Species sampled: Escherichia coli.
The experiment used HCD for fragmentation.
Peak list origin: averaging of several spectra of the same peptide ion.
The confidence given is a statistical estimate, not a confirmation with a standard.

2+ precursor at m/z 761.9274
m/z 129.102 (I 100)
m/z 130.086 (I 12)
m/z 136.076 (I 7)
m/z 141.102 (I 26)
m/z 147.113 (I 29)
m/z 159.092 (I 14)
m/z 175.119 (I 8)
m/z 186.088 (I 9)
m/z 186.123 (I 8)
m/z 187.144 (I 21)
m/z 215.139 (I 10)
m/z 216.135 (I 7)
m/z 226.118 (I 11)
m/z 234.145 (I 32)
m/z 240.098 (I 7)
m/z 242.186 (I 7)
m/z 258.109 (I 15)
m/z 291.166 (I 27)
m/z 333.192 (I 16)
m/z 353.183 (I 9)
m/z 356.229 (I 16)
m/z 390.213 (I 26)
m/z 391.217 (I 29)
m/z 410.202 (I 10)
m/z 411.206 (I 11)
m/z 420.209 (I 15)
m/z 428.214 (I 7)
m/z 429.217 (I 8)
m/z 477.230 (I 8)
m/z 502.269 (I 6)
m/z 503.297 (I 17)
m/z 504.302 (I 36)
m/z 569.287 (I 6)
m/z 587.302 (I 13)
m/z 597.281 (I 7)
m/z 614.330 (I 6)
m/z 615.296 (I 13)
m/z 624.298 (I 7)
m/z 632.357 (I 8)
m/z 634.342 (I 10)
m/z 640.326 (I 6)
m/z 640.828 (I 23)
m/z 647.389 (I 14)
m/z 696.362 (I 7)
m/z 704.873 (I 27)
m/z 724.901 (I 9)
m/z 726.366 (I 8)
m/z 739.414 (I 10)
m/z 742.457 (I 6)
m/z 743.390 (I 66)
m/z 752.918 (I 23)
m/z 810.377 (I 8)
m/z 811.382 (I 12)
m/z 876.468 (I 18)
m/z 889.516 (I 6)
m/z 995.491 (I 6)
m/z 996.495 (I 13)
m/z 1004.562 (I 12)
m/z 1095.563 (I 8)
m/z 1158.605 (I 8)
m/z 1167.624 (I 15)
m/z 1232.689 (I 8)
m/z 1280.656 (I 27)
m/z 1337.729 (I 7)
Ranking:
* [Carbamidomethyl]-KGIYKLETLEGSK	70%
* K[Carbamidomethyl]GIYKLETIEGSK	20%
* K[Carbamidomethyl]GIYKLETLEGSK	5%
Assigned peaks, taking the likeliest candidate:
- y_1 +K, 147.113
- y_2 +S, 234.145
- y_3 +G, 291.166
- y_4 +E, 420.209
- y_6 +TL, 634.342
- y_8 +LE, 876.468
- y_9 +K, 1004.562
- y_10 +Y, 1167.624
- y_12 +GI, 1337.729
- b_1 +[Carbamidomethyl]-K, 186.123
- b_3 +GI, 356.229
- b_5 +YK, 647.389
- b_7 +LE, 889.516
- b_10 +TLE, 1232.689
- y_1-H2O, 129.102
- y_1-NH3, 130.086
- y_2-H2O, 216.135
- b_2-NH3, 226.118
- b_4-NH3, 502.269
- b_6-H2O, 742.457
- precursor-H2O(2+), 752.918
- imm(Y), 136.076